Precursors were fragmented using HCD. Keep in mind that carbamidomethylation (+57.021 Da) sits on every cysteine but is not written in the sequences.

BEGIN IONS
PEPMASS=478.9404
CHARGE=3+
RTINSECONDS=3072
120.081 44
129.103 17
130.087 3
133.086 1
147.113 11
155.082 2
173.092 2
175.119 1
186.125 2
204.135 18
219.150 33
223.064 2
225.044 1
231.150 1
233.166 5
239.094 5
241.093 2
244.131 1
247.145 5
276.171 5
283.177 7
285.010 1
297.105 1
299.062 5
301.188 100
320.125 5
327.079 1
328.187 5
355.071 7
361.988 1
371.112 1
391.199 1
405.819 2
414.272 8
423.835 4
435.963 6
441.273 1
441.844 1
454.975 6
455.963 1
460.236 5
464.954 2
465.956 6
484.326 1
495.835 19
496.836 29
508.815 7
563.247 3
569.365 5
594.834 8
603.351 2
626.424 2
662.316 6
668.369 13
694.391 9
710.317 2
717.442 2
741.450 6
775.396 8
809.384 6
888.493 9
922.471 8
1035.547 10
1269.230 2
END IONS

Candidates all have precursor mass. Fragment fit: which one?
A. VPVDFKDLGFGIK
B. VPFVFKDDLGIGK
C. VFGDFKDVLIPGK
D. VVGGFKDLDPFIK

Option C.

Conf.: 0.99
Assignments: [(120.081, "immonium F"), (129.103, "y1-H2O"), (130.087, "y1-NH3"), (147.113, "y1"), (155.082, "int PG"), (186.125, "y2-H2O"), (204.135, "y2"), (219.150, "a2"), (244.131, "int KD"), (247.145, "b2"), (276.171, "a3"), (283.177, "y3-H2O"), (301.188, "y3"), (320.125, "int FGD"), (328.187, "int DVL"), (391.199, "int DFK"), (414.272, "y4"), (441.273, "int DVLI"), (508.815, "y9++"), (594.834, "y11++"), (626.424, "y6"), (668.369, "y12++"), (741.450, "y7"), (809.384, "b7")]